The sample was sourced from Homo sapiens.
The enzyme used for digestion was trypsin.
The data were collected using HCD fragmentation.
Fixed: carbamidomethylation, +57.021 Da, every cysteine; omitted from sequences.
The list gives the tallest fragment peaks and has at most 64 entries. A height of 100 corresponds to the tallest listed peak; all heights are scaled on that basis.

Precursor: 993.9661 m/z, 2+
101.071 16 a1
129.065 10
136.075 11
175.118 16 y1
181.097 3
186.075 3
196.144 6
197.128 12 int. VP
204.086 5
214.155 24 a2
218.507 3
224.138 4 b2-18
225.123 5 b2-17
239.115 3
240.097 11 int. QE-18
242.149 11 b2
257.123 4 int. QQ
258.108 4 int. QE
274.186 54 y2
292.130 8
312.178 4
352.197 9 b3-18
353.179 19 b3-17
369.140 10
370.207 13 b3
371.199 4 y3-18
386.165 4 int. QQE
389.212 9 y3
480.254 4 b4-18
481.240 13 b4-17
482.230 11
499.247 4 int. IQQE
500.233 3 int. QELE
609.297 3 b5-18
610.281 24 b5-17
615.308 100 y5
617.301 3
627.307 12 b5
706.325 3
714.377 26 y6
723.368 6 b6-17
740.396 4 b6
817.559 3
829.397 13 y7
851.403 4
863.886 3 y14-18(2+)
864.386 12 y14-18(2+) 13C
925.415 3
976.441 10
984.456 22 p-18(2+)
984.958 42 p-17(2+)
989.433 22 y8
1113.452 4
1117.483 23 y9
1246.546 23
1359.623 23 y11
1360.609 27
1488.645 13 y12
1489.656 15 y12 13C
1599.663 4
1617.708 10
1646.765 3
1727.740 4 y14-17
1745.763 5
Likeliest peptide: QIQQELEQCDVPEDVR via the M+1 peak [90%]
Mods: only the fixed ones; Elemental formula: C81H132N24O32S; Calculated mass: 1984.9160 Da; Share of listed intensity explained: 77%; Protein match: RNA-binding protein NOB1 (NOB1, Q9ULX3); Protein positions: 216-231; Species: Homo sapiens; Neutral mass: 1985.918 Da (M+1 peak); Order taken from the database: Q1-I2, P12-E13